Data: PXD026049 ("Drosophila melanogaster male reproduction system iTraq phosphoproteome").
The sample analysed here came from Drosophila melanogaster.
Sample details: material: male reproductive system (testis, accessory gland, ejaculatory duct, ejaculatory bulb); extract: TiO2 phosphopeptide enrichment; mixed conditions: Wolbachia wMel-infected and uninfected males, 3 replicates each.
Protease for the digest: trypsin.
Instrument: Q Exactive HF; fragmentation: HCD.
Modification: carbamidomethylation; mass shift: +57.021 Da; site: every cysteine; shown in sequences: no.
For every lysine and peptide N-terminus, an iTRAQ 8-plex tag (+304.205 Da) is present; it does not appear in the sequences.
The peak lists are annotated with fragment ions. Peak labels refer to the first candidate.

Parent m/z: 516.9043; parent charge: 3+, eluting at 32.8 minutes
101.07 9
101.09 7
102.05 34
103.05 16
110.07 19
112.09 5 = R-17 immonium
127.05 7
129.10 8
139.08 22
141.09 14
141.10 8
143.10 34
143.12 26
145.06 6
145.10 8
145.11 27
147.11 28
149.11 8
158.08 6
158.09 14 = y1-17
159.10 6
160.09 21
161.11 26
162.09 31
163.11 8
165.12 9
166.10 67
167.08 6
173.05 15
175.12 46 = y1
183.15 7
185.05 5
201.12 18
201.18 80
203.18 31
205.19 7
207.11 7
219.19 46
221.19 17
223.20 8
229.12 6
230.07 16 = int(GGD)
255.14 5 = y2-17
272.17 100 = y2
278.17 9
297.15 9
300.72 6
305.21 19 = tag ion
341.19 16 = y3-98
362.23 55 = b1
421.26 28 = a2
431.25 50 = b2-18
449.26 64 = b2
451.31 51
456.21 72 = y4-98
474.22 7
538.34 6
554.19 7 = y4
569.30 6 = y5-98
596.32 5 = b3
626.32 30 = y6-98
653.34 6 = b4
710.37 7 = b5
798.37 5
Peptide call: GSFGGDGLDS[+79.9663]PR
Confidence in the match: confident, 99%
Modified residues: phosphorylation on S10 | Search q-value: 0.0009 | Observed mass: 1547.691 Da